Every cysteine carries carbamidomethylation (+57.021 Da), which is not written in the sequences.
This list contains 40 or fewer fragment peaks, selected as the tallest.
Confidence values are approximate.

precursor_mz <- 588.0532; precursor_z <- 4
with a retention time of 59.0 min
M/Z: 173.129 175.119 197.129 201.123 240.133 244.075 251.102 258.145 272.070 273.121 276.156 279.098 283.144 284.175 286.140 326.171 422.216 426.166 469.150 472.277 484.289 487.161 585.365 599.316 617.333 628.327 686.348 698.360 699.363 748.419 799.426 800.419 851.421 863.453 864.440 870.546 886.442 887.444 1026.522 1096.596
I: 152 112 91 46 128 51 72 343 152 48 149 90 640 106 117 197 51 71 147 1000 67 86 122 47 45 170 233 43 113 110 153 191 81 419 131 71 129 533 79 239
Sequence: ECQSLLTNGIHPTVISDSLHK 90%
PTMs: only the fixed ones
Molecular formula: C100H165N29O34S
Calculated monoisotopic mass: 2348.1794 Da
Share of listed intensity explained: 17%
Bonds covered: 7 of 20
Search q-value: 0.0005
Peak labels: y2+ at 284.175; y4+ at 484.289; y5+ at 599.316; y6+ at 686.348; y7+ at 799.426; y10+ at 1096.596; y11++ at 617.333; b2-H2O+ at 272.070; b4-H2O+ at 487.161

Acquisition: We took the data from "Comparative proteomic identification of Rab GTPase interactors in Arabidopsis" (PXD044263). The sample material stems from Arabidopsis thaliana. Sample details: strain: Col-0; material: roots; treatment: naphthyl acetic acid; dose: 5 µM; time: 3 days after treatment (17 days growth); medium: 0.3x Murashige and Skoog, 1% sucrose, liquid; extract: anti-GFP co-immunoprecipitation of crosslinked microsomes. Digestion enzyme: trypsin. Which instrument? Q Exactive.